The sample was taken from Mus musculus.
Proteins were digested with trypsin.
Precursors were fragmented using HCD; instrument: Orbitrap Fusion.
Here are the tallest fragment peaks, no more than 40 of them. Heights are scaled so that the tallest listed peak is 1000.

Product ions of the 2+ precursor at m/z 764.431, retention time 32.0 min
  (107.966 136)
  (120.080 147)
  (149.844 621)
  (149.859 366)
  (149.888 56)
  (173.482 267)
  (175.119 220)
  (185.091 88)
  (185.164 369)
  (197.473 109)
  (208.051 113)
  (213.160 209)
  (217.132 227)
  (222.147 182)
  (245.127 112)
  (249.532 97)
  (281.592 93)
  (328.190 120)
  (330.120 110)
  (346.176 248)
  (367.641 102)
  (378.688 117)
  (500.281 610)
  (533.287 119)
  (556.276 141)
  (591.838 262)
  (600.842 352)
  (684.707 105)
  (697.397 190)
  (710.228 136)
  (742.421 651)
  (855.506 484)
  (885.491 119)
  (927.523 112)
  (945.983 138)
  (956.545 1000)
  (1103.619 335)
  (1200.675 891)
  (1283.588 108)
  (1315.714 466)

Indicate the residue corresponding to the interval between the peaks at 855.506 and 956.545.
The two peaks differ by 101.039; this matches threonine (T), residue mass 101.048.

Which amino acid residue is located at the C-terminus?
Arginine (R)

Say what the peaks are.
- y1 +R, 175.119
- y4 +PLD, 500.281
- y5 +K(+114.04), 742.421
- y6 +I, 855.506
- y7 +T, 956.545
- y8 +F, 1103.619
- y9 +P, 1200.675
- y9²⁺, 600.842
- y10 +D, 1315.714
- b2 +VL, 213.160
- b3 +D, 328.190
- y9-H2O²⁺, 591.838
- a2, 185.164
- int(PF-CO), 217.132
- int(PF), 245.127
- int(PFT), 346.176
- F immonium, 120.080

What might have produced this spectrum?
1) VLDPFTIK(+114.04)PLDR (99%)

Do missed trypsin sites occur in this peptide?
No.

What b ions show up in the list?
b2 and b3.

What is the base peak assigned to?
The ion observed at m/z 956.545 is y7. It represents the last 7 residues (TIKPLDR), charge 1+.

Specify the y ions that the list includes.
y1, y4, y5, y6, y7, y8, y9 and y10.